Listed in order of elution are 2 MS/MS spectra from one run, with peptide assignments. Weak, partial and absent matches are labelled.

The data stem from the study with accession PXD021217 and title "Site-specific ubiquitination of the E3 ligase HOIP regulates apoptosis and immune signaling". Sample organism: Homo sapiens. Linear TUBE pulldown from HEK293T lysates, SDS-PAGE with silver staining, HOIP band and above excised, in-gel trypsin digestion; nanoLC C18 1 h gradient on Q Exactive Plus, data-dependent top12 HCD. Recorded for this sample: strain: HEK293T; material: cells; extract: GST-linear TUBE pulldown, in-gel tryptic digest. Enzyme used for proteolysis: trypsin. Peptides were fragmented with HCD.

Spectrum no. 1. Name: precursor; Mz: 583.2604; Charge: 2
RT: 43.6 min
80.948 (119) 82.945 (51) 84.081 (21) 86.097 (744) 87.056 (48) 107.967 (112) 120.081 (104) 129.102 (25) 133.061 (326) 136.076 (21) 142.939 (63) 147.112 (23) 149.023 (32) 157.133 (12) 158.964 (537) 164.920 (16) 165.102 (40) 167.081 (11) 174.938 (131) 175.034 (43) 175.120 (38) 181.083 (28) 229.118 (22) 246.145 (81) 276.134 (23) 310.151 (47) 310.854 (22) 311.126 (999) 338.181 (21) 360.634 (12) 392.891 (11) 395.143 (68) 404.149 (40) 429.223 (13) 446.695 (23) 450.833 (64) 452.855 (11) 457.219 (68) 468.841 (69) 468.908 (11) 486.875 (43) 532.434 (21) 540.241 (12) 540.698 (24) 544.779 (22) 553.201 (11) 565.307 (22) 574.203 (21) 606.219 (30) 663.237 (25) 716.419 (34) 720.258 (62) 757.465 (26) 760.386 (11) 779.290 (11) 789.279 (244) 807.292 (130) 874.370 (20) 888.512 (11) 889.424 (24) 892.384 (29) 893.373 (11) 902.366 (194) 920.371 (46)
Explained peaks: nothing assigned
What it could be: not identified

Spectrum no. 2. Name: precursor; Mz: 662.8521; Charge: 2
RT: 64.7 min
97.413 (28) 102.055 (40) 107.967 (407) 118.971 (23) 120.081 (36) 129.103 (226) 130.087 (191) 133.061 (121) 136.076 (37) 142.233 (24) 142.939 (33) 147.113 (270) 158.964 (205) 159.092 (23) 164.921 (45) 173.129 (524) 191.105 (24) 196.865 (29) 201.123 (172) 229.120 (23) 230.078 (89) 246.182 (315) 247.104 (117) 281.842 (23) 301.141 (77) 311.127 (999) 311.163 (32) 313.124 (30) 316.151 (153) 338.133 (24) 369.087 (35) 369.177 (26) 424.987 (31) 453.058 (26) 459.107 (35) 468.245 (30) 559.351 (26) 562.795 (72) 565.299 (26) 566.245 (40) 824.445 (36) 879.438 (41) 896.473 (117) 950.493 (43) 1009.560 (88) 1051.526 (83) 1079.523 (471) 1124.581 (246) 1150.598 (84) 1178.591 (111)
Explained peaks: nothing assigned
What it could be: no reliable match